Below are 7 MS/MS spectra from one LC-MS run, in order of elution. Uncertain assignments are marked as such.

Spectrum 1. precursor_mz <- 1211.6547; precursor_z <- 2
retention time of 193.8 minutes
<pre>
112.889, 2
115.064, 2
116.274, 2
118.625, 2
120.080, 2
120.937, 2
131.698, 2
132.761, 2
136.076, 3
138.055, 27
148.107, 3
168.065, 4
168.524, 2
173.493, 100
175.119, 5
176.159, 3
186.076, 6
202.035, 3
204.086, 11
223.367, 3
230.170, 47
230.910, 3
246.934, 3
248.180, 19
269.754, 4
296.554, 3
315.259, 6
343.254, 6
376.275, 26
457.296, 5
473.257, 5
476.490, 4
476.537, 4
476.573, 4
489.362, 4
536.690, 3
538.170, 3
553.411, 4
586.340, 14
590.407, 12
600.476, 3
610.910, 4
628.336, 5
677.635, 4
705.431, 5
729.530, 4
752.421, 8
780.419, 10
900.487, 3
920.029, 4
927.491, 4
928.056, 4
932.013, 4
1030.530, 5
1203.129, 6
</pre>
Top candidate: (tmt)-LNEH(cam)FLNTSDFLDTIK(tmt), 75% / anything else, 25%
Precursor neutral mass: 2421.295 Da
Peaks accounted for:
<pre>
112.889, 2 [?]
115.064, 2 [?]
116.274, 2 [?]
118.625, 2 [?]
120.080, 2 [F immonium]
120.937, 2 [?]
131.698, 2 [?]
132.761, 2 [?]
136.076, 3 [?]
138.055, 27 [?]
148.107, 3 [?]
168.065, 4 [?]
168.524, 2 [?]
173.493, 100 [?]
175.119, 5 [?]
176.159, 3 [?]
186.076, 6 [?]
202.035, 3 [?]
204.086, 11 [?]
223.367, 3 [?]
230.170, 47 [whole tag]
230.910, 3 [?]
246.934, 3 [?]
248.180, 19 [?]
269.754, 4 [?]
296.554, 3 [?]
315.259, 6 [a1]
343.254, 6 [b1]
376.275, 26 [y1]
457.296, 5 [b2]
473.257, 5 [?]
476.490, 4 [?]
476.537, 4 [?]
476.573, 4 [?]
489.362, 4 [y2]
536.690, 3 [?]
538.170, 3 [?]
553.411, 4 [?]
586.340, 14 [b3]
590.407, 12 [y3]
600.476, 3 [?]
610.910, 4 [?]
628.336, 5 [b8^2+]
677.635, 4 [?]
705.431, 5 [y4]
729.530, 4 [?]
752.421, 8 [a4]
780.419, 10 [b4]
900.487, 3 [?]
920.029, 4 [?]
927.491, 4 [b5]
928.056, 4 [?]
932.013, 4 [?]
1030.530, 5 [?]
1203.129, 6 [?]
</pre>

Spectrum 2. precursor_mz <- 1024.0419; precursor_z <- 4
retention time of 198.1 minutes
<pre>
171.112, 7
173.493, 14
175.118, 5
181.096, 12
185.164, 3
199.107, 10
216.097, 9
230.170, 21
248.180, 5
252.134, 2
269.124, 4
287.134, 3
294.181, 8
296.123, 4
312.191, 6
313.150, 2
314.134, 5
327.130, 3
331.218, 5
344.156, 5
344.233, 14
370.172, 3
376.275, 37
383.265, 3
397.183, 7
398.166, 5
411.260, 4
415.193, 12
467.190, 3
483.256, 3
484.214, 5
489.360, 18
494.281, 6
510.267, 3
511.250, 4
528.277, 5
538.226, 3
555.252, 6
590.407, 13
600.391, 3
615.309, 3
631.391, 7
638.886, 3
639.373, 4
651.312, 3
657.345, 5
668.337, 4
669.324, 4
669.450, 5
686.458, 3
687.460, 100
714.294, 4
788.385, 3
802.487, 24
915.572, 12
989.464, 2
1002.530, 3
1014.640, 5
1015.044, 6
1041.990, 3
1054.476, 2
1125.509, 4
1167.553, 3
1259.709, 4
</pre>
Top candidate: NTAGAISAPSESTETIIC(cam)K(tmt)DEYEAPTIVLDPTIK(tmt), 90%
Backbone bonds with an ion: 13 of 33; Precursor neutral mass: 4092.138 Da
Peaks accounted for:
<pre>
171.112, 7 [internal-PT-CO]
173.493, 14 [?]
175.118, 5 [?]
181.096, 12 [internal-PT-H2O]
185.164, 3 [?]
199.107, 10 [internal-PT]
216.097, 9 [b2]
230.170, 21 [whole tag]
248.180, 5 [?]
252.134, 2 [?]
269.124, 4 [b3-H2O]
287.134, 3 [b3]
294.181, 8 [internal-PTI-H2O]
296.123, 4 [internal-PSE-H2O]
312.191, 6 [internal-PTI]
313.150, 2 [?]
314.134, 5 [internal-PSE]
327.130, 3 [b4-NH3]
331.218, 5 [?]
344.156, 5 [b4]
344.233, 14 [y4^2+]
370.172, 3 [?]
376.275, 37 [y1]
383.265, 3 [?]
397.183, 7 [b5-H2O]
398.166, 5 [b5-NH3]
411.260, 4 [internal-PTIV]
415.193, 12 [b5]
467.190, 3 [?]
483.256, 3 [?]
484.214, 5 [?]
489.360, 18 [y2]
494.281, 6 [?]
510.267, 3 [b6-H2O]
511.250, 4 [b6-NH3]
528.277, 5 [b6]
538.226, 3 [?]
555.252, 6 [?]
590.407, 13 [y3]
600.391, 3 [?]
615.309, 3 [b7]
631.391, 7 [?]
638.886, 3 [?]
639.373, 4 [internal-PTIVLD]
651.312, 3 [?]
657.345, 5 [?]
668.337, 4 [b8-H2O]
669.324, 4 [b8-NH3]
669.450, 5 [y4-H2O]
686.458, 3 [?]
687.460, 100 [y4]
714.294, 4 [?]
788.385, 3 [?]
802.487, 24 [y5]
915.572, 12 [y6]
989.464, 2 [?]
1002.530, 3 [?]
1014.640, 5 [y7]
1015.044, 6 [?]
1041.990, 3 [?]
1054.476, 2 [?]
1125.509, 4 [?]
1167.553, 3 [?]
1259.709, 4 [?]
</pre>

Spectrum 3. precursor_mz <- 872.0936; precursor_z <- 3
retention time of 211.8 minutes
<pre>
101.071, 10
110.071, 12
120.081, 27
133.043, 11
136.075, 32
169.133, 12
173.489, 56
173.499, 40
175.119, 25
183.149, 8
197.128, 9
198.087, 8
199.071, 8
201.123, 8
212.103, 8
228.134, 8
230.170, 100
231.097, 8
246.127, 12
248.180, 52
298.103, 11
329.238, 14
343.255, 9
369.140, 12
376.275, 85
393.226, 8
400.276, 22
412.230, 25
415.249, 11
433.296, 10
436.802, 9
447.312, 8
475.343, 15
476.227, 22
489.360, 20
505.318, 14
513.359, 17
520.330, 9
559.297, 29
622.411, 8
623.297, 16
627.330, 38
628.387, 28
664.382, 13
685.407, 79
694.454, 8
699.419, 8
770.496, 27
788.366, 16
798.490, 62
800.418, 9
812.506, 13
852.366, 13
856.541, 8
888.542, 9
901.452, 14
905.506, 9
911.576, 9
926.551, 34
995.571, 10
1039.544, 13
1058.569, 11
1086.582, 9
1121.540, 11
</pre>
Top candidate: (tmt)-VALDGIQC(cam)LGGN(deam)GYINDFPM(ox)GR at M+1, 90%
Backbone bonds with an ion: 12 of 21; Precursor neutral mass: 2613.259 Da (M+1 peak)
Peaks accounted for:
<pre>
101.071, 10 [Q immonium]
110.071, 12 [?]
120.081, 27 [F immonium]
133.043, 11 [C(cam) immonium]
136.075, 32 [Y immonium]
169.133, 12 [?]
173.489, 56 [?]
173.499, 40 [?]
175.119, 25 [y1]
183.149, 8 [?]
197.128, 9 [?]
198.087, 8 [?]
199.071, 8 [?]
201.123, 8 [?]
212.103, 8 [?]
228.134, 8 [internal-LGG]
230.170, 100 [whole tag]
231.097, 8 [?]
246.127, 12 [?]
248.180, 52 [?]
298.103, 11 [?]
329.238, 14 [b1]
343.255, 9 [?]
369.140, 12 [?]
376.275, 85 [?]
393.226, 8 [?]
400.276, 22 [b2]
412.230, 25 [y4-CH4SO]
415.249, 11 [?]
433.296, 10 [?]
436.802, 9 [?]
447.312, 8 [?]
475.343, 15 [?]
476.227, 22 [y4]
489.360, 20 [?]
505.318, 14 [?]
513.359, 17 [b3]
520.330, 9 [?]
559.297, 29 [y5-CH4SO]
622.411, 8 [?]
623.297, 16 [y5]
627.330, 38 [?]
628.387, 28 [b4]
664.382, 13 [?]
685.407, 79 [b5]
694.454, 8 [?]
699.419, 8 [?]
770.496, 27 [a6]
788.366, 16 [y7-CH4SO]
798.490, 62 [b6]
800.418, 9 [?]
812.506, 13 [?]
852.366, 13 [y7]
856.541, 8 [?]
888.542, 9 [?]
901.452, 14 [y8-CH4SO]
905.506, 9 [?]
911.576, 9 [?]
926.551, 34 [b7]
995.571, 10 [?]
1039.544, 13 [?]
1058.569, 11 [?]
1086.582, 9 [b8]
1121.540, 11 [y10-CH4SO]
</pre>

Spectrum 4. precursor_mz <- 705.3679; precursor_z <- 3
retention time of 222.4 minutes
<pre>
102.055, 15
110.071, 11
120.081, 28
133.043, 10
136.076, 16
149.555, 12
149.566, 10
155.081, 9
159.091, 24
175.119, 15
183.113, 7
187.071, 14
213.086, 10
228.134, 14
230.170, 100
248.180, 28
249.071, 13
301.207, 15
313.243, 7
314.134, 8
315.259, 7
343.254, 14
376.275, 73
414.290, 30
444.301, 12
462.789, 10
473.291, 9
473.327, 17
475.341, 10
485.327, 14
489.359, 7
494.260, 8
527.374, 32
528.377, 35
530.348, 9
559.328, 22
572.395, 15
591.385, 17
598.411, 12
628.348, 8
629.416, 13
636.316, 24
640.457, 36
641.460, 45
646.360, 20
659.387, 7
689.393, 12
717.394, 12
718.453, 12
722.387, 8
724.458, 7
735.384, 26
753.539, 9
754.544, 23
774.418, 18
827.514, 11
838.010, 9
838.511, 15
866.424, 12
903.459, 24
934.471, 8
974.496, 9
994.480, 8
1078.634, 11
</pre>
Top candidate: (tmt)-YNEVMQALNMSAALTAR at M+2, 75% / anything else, 25%
Precursor neutral mass: 2113.082 Da (M+2 peak)
Peaks accounted for:
<pre>
102.055, 15 [E immonium]
110.071, 11 [?]
120.081, 28 [?]
133.043, 10 [?]
136.076, 16 [Y immonium]
149.555, 12 [?]
149.566, 10 [?]
155.081, 9 [?]
159.091, 24 [?]
175.119, 15 [y1]
183.113, 7 [?]
187.071, 14 [?]
213.086, 10 [?]
228.134, 14 [?]
230.170, 100 [whole tag]
248.180, 28 [?]
249.071, 13 [?]
301.207, 15 [?]
313.243, 7 [?]
314.134, 8 [?]
315.259, 7 [?]
343.254, 14 [?]
376.275, 73 [?]
414.290, 30 [?]
444.301, 12 [?]
462.789, 10 [?]
473.291, 9 [?]
473.327, 17 [?]
475.341, 10 [?]
485.327, 14 [?]
489.359, 7 [?]
494.260, 8 [?]
527.374, 32 [?]
528.377, 35 [?]
530.348, 9 [?]
559.328, 22 [?]
572.395, 15 [?]
591.385, 17 [?]
598.411, 12 [?]
628.348, 8 [?]
629.416, 13 [?]
636.316, 24 [b3]
640.457, 36 [?]
641.460, 45 [?]
646.360, 20 [?]
659.387, 7 [?]
689.393, 12 [y7]
717.394, 12 [?]
718.453, 12 [?]
722.387, 8 [?]
724.458, 7 [?]
735.384, 26 [b4]
753.539, 9 [?]
754.544, 23 [?]
774.418, 18 [?]
827.514, 11 [?]
838.010, 9 [?]
838.511, 15 [?]
866.424, 12 [b5]
903.459, 24 [?]
934.471, 8 [y9]
974.496, 9 [?]
994.480, 8 [b6]
1078.634, 11 [?]
</pre>

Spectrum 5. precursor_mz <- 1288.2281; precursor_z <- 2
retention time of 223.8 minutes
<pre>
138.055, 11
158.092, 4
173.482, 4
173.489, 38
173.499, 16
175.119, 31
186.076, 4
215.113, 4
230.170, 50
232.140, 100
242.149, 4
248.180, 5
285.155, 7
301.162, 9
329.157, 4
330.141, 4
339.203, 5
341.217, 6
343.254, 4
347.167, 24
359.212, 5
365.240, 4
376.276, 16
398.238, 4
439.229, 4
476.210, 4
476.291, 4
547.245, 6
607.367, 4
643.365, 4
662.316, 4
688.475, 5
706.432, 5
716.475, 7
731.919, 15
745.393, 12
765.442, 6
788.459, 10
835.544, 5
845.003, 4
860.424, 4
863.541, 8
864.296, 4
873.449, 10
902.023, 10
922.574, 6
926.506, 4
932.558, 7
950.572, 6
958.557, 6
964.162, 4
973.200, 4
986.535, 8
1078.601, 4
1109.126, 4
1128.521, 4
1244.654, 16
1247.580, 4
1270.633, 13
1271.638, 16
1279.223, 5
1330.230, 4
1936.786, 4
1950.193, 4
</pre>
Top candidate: (tmt)-EK(tmt)FSPLTSNLINLLAEN(deam)GR, 99%
Backbone bonds with an ion: 14 of 18; Precursor neutral mass: 2574.442 Da
Peaks accounted for:
<pre>
138.055, 11 [?]
158.092, 4 [y1-NH3]
173.482, 4 [?]
173.489, 38 [?]
173.499, 16 [?]
175.119, 31 [y1]
186.076, 4 [?]
215.113, 4 [y2-NH3]
230.170, 50 [whole tag]
232.140, 100 [y2]
242.149, 4 [?]
248.180, 5 [?]
285.155, 7 [?]
301.162, 9 [?]
329.157, 4 [y3-H2O]
330.141, 4 [y3-NH3]
339.203, 5 [?]
341.217, 6 [internal-NLI]
343.254, 4 [?]
347.167, 24 [y3]
359.212, 5 [b1]
365.240, 4 [?]
376.276, 16 [?]
398.238, 4 [?]
439.229, 4 [?]
476.210, 4 [y4]
476.291, 4 [?]
547.245, 6 [y5]
607.367, 4 [?]
643.365, 4 [?]
662.316, 4 [?]
688.475, 5 [a2]
706.432, 5 [?]
716.475, 7 [b2]
731.919, 15 [b9^2+]
745.393, 12 [?]
765.442, 6 [?]
788.459, 10 [b10^2+]
835.544, 5 [a3]
845.003, 4 [b11^2+]
860.424, 4 [?]
863.541, 8 [b3]
864.296, 4 [?]
873.449, 10 [?]
902.023, 10 [b12^2+]
922.574, 6 [a4]
926.506, 4 [?]
932.558, 7 [b4-H2O]
950.572, 6 [b4]
958.557, 6 [b13^2+]
964.162, 4 [?]
973.200, 4 [?]
986.535, 8 [?]
1078.601, 4 [?]
1109.126, 4 [y18^2+]
1128.521, 4 [?]
1244.654, 16 [?]
1247.580, 4 [?]
1270.633, 13 [?]
1271.638, 16 [?]
1279.223, 5 [precursor-H2O^2+]
1330.230, 4 [?]
1936.786, 4 [?]
1950.193, 4 [?]
</pre>

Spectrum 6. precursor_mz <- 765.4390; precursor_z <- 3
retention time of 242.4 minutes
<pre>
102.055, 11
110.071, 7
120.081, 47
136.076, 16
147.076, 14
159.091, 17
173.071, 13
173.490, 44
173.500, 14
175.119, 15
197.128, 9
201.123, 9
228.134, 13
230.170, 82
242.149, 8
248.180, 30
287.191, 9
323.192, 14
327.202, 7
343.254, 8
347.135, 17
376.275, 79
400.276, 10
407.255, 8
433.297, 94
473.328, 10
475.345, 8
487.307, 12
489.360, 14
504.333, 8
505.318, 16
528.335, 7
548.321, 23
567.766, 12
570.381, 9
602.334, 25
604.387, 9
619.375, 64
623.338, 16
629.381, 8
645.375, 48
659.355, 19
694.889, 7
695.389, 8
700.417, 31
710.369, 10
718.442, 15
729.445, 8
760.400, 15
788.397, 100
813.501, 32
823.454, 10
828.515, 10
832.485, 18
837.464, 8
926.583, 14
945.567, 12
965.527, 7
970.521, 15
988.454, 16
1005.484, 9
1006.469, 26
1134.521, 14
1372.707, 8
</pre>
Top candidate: (tmt)-GLQTALLSNNFFLPN(deam)GK(tmt) at M+1, 90%
Backbone bonds with an ion: 11 of 16; Precursor neutral mass: 2293.295 Da (M+1 peak)
Peaks accounted for:
<pre>
102.055, 11 [?]
110.071, 7 [?]
120.081, 47 [F immonium]
136.076, 16 [?]
147.076, 14 [?]
159.091, 17 [?]
173.071, 13 [?]
173.490, 44 [?]
173.500, 14 [?]
175.119, 15 [?]
197.128, 9 [?]
201.123, 9 [?]
228.134, 13 [?]
230.170, 82 [whole tag]
242.149, 8 [?]
248.180, 30 [?]
287.191, 9 [b1]
323.192, 14 [y4^2+]
327.202, 7 [?]
343.254, 8 [?]
347.135, 17 [?]
376.275, 79 [y1]
400.276, 10 [b2]
407.255, 8 [?]
433.297, 94 [y2]
473.328, 10 [?]
475.345, 8 [?]
487.307, 12 [?]
489.360, 14 [?]
504.333, 8 [?]
505.318, 16 [?]
528.335, 7 [b3]
548.321, 23 [y3]
567.766, 12 [?]
570.381, 9 [?]
602.334, 25 [?]
604.387, 9 [?]
619.375, 64 [?]
623.338, 16 [?]
629.381, 8 [b4]
645.375, 48 [y4]
659.355, 19 [?]
694.889, 7 [?]
695.389, 8 [?]
700.417, 31 [b5]
710.369, 10 [?]
718.442, 15 [?]
729.445, 8 [?]
760.400, 15 [?]
788.397, 100 [?]
813.501, 32 [b6]
823.454, 10 [?]
828.515, 10 [?]
832.485, 18 [?]
837.464, 8 [?]
926.583, 14 [b7]
945.567, 12 [?]
965.527, 7 [?]
970.521, 15 [?]
988.454, 16 [?]
1005.484, 9 [?]
1006.469, 26 [?]
1134.521, 14 [?]
1372.707, 8 [?]
</pre>

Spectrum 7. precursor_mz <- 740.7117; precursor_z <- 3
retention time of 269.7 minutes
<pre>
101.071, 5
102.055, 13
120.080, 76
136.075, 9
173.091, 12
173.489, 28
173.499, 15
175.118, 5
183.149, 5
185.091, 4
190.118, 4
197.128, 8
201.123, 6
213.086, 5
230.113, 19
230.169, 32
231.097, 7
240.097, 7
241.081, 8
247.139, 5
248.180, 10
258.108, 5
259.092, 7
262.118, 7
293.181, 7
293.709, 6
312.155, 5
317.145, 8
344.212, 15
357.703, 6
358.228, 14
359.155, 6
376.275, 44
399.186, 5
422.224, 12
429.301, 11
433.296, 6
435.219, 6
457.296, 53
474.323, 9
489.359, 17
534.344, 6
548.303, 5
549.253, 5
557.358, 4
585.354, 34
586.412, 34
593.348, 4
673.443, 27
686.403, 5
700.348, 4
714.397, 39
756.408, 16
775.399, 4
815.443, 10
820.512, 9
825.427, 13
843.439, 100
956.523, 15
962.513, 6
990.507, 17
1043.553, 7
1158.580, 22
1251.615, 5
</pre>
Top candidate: (tmt)-QQEVEERQRMLEEER at M+2, 55% / anything else, 45%
Precursor neutral mass: 2219.113 Da (M+2 peak)
Peaks accounted for:
<pre>
101.071, 5 [Q immonium]
102.055, 13 [E immonium]
120.080, 76 [?]
136.075, 9 [?]
173.091, 12 [?]
173.489, 28 [?]
173.499, 15 [?]
175.118, 5 [y1]
183.149, 5 [?]
185.091, 4 [?]
190.118, 4 [?]
197.128, 8 [?]
201.123, 6 [?]
213.086, 5 [?]
230.113, 19 [?]
230.169, 32 [whole tag]
231.097, 7 [?]
240.097, 7 [?]
241.081, 8 [?]
247.139, 5 [?]
248.180, 10 [?]
258.108, 5 [?]
259.092, 7 [?]
262.118, 7 [?]
293.181, 7 [?]
293.709, 6 [?]
312.155, 5 [?]
317.145, 8 [?]
344.212, 15 [?]
357.703, 6 [?]
358.228, 14 [b1]
359.155, 6 [?]
376.275, 44 [?]
399.186, 5 [?]
422.224, 12 [?]
429.301, 11 [?]
433.296, 6 [?]
435.219, 6 [?]
457.296, 53 [?]
474.323, 9 [?]
489.359, 17 [?]
534.344, 6 [?]
548.303, 5 [?]
549.253, 5 [?]
557.358, 4 [?]
585.354, 34 [?]
586.412, 34 [?]
593.348, 4 [?]
673.443, 27 [?]
686.403, 5 [a4]
700.348, 4 [?]
714.397, 39 [b4]
756.408, 16 [?]
775.399, 4 [?]
815.443, 10 [a5]
820.512, 9 [?]
825.427, 13 [b5-H2O]
843.439, 100 [b5]
956.523, 15 [?]
962.513, 6 [?]
990.507, 17 [?]
1043.553, 7 [?]
1158.580, 22 [?]
1251.615, 5 [?]
</pre>

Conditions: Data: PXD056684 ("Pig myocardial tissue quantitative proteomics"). This sample is of Sus scrofa domesticus origin. Myocardial proteins were digested with trypsin on 30K filters and labelled with TMT10plex. Peptides were separated on a 50 cm C18 nano-column with a 300 min gradient and analysed on an Orbitrap Fusion by DDA with HCD fragmentation. Sample conditions: strain: Large White; material: myocardial tissue. The proteins were cleaved with trypsin. Which instrument and fragmentation? Orbitrap Fusion and HCD.